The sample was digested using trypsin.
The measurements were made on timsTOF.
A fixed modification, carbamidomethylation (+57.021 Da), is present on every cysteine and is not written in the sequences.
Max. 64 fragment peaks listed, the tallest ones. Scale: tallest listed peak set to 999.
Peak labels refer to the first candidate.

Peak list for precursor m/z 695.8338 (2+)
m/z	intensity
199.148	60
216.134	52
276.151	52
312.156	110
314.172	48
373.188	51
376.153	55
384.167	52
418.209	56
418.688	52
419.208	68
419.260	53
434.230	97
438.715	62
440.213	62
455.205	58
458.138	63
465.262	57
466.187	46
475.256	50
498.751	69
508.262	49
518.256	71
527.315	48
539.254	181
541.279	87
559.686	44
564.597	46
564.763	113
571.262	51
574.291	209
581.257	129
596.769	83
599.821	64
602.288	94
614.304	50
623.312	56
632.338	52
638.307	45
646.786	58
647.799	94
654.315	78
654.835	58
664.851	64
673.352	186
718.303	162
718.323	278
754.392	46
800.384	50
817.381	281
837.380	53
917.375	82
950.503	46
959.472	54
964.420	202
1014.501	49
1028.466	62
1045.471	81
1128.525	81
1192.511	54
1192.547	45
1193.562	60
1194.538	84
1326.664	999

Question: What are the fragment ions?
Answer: 199.148 -> b2, 276.151 -> y2, 314.172 -> b3, 376.153 -> int(DLM[+15.9949]), 384.167 -> int(M[+15.9949]VH), 434.230 -> y4, 455.205 -> int(VHM[+15.9949]A), 539.254 -> y9²⁺, 574.291 -> b5, 581.257 -> y5, 596.769 -> y10²⁺, 654.315 -> y6-CH4SO, 673.352 -> b6, 718.323 -> y6, 817.381 -> y7, 964.420 -> y8, 1192.547 -> y10

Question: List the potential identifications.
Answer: VVDLM[+15.9949]VHM[+15.9949]ASKE
Match probability: 0.99

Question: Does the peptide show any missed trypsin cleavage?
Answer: missed=1; after K11.

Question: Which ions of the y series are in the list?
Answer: y2, y4, y5, y6, y7, y8, y9 and y10.